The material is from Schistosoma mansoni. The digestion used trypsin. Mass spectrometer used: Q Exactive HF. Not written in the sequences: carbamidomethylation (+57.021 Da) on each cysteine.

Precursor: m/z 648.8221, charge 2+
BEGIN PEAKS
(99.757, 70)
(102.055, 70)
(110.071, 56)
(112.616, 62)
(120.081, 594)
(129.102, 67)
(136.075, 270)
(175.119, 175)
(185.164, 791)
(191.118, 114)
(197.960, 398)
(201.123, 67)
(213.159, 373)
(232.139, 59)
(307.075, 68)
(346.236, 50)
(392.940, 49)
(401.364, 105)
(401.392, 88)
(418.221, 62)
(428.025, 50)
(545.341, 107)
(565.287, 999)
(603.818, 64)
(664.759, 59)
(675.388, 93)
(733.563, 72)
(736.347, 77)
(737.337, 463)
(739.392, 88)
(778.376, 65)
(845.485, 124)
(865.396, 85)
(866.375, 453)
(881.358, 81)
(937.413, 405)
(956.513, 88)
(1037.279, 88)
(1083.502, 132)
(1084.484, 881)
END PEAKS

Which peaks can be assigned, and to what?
{"y1+ +R": 175.119, "y2+ +G": 232.139, "y3+ +W": 418.221, "y4+ +F": 565.287, "y6+ +GN[+0.9840]": 737.337, "y7+ +E": 866.375, "y8+ +A": 937.413, "y9+ +F": 1084.484, "b2+ +VI": 213.159, "a2+": 185.164, "imm(E)": 102.055, "imm(F)": 120.081}

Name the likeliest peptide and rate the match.
VIFAEGN[+0.9840]FWGR
Reliability: 98%